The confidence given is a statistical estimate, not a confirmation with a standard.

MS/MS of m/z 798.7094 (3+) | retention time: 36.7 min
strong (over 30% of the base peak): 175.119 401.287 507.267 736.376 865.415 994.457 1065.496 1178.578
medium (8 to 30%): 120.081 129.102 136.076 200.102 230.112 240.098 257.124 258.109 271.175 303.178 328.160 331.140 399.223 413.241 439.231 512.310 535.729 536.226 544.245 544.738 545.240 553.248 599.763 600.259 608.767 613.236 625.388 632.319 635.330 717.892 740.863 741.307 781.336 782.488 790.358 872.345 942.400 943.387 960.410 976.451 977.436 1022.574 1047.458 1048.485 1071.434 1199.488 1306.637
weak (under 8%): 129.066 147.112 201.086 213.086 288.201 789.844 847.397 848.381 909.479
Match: QEDKEQMAQQLAEETQGFQR - 99%
Formula: C98H156N30O38S
Calculated mass: 2393.0918 Da
Mass error: +6.1 ppm
Bond coverage: 12 of 19
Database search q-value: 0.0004
Taxon: Homo sapiens
Termini: one end was not made by the enzyme
Residues whose order the peaks leave open: Q1-E2, D3-A8, G17-F18
Explained peaks: F immonium (120.081), y1 (175.119), AQ internal (200.102), AE internal (201.086), a2 (230.112), b2-H2O (240.098), QQ internal (257.124), b2 (258.109), y2 (303.178), AQQ internal (328.160), y4 (507.267), b9-H2O++ (535.729), b9-NH3++ (536.226), b9++ (544.738), b9++ 13C (545.240), b10-H2O++ (599.763), b10-NH3++ (600.259), b10++ (608.767), y5 (635.330), y6 (736.376), b6-NH3 (741.307), y7 (865.415), b7-NH3 (872.345), b8-H2O (942.400), b8-NH3 (943.387), b8 (960.410), y8-H2O (976.451), y8-NH3 (977.436), y8 (994.457), y9 (1065.496), b9-NH3 (1071.434), y10 (1178.578), y11 (1306.637)

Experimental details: The sample was sourced from Homo sapiens. The sample: strain: HBMEC (human brain microvascular endothelial cells). The peptides come from proteins digested with trypsin. Instrument = Q Exactive HF; fragmentation = HCD.